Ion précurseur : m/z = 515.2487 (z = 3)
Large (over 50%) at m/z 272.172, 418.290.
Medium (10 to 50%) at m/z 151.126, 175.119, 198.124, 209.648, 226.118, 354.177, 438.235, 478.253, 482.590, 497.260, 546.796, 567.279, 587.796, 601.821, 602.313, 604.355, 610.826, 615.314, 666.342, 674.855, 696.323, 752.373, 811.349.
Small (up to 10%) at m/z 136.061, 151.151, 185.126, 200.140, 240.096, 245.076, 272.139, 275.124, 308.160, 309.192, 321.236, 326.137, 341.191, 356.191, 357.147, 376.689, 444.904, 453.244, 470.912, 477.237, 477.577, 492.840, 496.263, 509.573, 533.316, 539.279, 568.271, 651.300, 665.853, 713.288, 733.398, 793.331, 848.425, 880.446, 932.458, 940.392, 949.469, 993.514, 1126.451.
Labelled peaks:
y1 +R	175.119
y2 +P	272.172
y5 +HHS[Phospho]	713.288
y5²⁺	357.147
b2 +PQ	226.118
b3 +Q	354.177
b4 +V	453.244
y3-H3PO4	341.191
y4-H3PO4	478.253
y5-H3PO4	615.314
y5-H3PO4²⁺	308.160
y6-H3PO4	752.373
y6-H3PO4²⁺	376.689
y8-H3PO4	993.514
y8-H3PO4²⁺	497.260
y9-H3PO4²⁺	546.796
y10-H3PO4²⁺	610.826
y10-NH3²⁺	651.300
y11-H3PO4²⁺	674.855
b10-H3PO4²⁺	587.796
a2	198.124
precursor-H3PO4³⁺	482.590
precursor-NH3³⁺	509.573
internal-HH	275.124
internal-QQV	356.191
Assignment: PQQVIQHHHS[Phospho]PR (99%)
Calculated mass: 1542.7205 Da | Cleavages seen: 6 of 11 | Taxon: Homo sapiens | Neutral mass: 1542.724 Da

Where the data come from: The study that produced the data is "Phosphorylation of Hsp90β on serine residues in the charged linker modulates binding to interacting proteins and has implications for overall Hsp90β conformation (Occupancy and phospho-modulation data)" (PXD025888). Organism of origin: Homo sapiens. Measurements were performed with Orbitrap Fusion as the instrument.